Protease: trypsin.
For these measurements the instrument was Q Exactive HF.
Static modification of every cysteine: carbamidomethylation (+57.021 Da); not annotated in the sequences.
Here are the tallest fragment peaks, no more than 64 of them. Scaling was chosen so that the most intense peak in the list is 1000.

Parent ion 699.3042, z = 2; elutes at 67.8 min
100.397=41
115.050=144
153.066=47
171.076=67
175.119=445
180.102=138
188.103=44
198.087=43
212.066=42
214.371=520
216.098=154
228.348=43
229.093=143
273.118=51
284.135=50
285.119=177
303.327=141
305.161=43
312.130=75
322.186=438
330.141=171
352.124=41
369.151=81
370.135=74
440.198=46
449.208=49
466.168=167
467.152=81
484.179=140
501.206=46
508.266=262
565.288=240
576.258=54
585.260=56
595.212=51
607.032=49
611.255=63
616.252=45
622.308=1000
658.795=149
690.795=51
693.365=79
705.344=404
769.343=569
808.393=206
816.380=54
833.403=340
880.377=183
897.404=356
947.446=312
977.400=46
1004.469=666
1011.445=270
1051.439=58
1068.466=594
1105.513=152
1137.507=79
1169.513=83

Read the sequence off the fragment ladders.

The precursor has m/z 699.3042 and charge 2+, which gives a neutral mass of 1396.594 Da.

y series, read from the C-terminus, beginning at water plus a proton (19.018):
y1 175.119: +156.101 = R
y2 322.186: +147.067 = F
y3 508.266: +186.080 = W
y4 565.288: +57.022 = G
y5 622.308: +57.020 = G
y6 769.343: +147.035 = M(+15.99)
y7 897.404: +128.061 = Q
y8 1011.445: +114.041 = N
y9 1068.466: +57.021 = G
y10 1169.513: +101.047 = T
Step from the final y ion to the whole peptide (MH+): 228.09 = a gap that may be M + P, or N + N (this step gives no order)

With a proton (1.007) as the starting point, the b ladder from the N-terminus reads:
b ion 115.050: +114.043 = a gap consistent with N, or G + G
b ion 229.093: +114.043 = N
b ion 330.141: +101.048 = T
b ion 501.206: +171.065 = a gap that may be G + N (this step gives no order)

From these steps alone: <114.043>NTGNQM[+15.9949]GGWFR.

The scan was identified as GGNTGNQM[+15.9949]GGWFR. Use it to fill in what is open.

114.043: GG, 114.043 by calculation
Peptide mass: 1396.594 Da (calculated).

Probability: 99%
Peak assignments: 622.308 y5, 1004.469 y9-CH4SO, 1068.466 y9, 769.343 y6, 175.119 y1, 322.186 y2, 705.344 y6-CH4SO, 897.404 y7, 833.403 y7-CH4SO, 947.446 y8-CH4SO, 1011.445 y8, 508.266 y3, 565.288 y4, 880.377 y7-NH3, 330.141 b4, 216.098 int. NT, 1105.513 y10-CH4SO, 115.050 b2, 229.093 b3, 484.179 b6-NH3, 1169.513 y10, 369.151 b5-H2O, 312.130 b4-H2O, 370.135 b5-NH3, 611.255 b7-H2O, 1051.439 y9-NH3, 585.260 y10(2+), 576.258 y10-H2O(2+), 690.795 precursor-NH3(2+), 273.118 int. GNT, 449.208 y7(2+), 501.206 b6, 188.103 int. NT-CO, 305.161 y2-NH3, 198.087 int. NT-H2O, 212.066 b3-NH3